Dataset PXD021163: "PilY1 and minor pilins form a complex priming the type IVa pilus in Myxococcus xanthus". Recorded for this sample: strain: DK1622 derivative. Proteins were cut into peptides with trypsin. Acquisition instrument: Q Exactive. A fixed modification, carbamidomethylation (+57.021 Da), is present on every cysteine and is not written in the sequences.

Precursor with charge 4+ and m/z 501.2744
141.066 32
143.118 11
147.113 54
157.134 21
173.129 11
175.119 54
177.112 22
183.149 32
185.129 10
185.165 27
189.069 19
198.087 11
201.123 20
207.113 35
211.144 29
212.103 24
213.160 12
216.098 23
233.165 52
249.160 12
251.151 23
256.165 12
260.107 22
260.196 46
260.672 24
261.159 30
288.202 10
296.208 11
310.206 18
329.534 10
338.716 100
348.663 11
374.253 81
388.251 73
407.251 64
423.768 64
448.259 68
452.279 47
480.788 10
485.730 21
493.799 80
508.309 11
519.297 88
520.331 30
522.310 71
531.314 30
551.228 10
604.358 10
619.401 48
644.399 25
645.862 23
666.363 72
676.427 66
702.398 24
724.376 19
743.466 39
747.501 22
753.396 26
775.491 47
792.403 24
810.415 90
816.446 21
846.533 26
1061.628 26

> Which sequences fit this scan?
RIHLVGVAGTGMGSFAGMLK (0.99)

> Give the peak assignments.
y1 = 147.113; int LV-CO = 185.165; int GM = 189.069; int GTG-H2O = 198.087; int LV = 213.160; int GTG = 216.098; int IH = 251.151; int VGV = 256.165; int AGM = 260.107; y2 = 260.196; b4(2+) = 260.672; b5(2+) = 310.206; b6(2+) = 338.716; b7(2+) = 388.251; b3 = 407.251; b8(2+) = 423.768; y4 = 448.259; b9(2+) = 452.279; b10-H2O(2+) = 493.799; y5 = 519.297; b4 = 520.331; b11-H2O(2+) = 522.310; b11(2+) = 531.314; b5 = 619.401; y6 = 666.363; b6 = 676.427; a7 = 747.501; y7 = 753.396; b7 = 775.491; y8-H2O = 792.403; y8 = 810.415; b8 = 846.533; b11 = 1061.628

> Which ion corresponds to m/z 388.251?
The peak at m/z 388.251 belongs to b7(2+), i.e. the first 7 residues (RIHLVGV), charge 2+.

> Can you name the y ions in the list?
y1, y2, y4, y5, y6, y7 and y8.